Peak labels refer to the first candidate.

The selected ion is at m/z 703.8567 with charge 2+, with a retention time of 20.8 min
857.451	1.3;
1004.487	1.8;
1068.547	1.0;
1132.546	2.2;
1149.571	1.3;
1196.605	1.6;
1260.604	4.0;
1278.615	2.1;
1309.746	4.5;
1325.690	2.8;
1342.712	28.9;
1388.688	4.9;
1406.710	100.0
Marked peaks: 1278.615 [y(10)]; 857.451 [b(7)]; 1004.487 [b(8) +M(+15.99)]; 1132.546 [b(9) +Q]; 1260.604 [b(10) +Q]; 1068.547 [b(9)-CH4SO]; 1196.605 [b(10)-CH4SO]; 1406.710 [p]
Likeliest peptide: KQRDSEIM(+15.99)QQK (highly likely)
Chemical formula: C56H99N19O21S
Species: Homo sapiens
Precursor neutral mass: 1405.699 Da

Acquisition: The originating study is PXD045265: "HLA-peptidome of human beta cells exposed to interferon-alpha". Species of origin: Homo sapiens. Recorded for this sample: strain: ECN90 beta-cell line; material: pancreatic beta cells; treatment: interferon-alpha; fraction: odd HPLC fractions pool. Protease digestion: not performed. Mass spectrometer used: Q Exactive HF.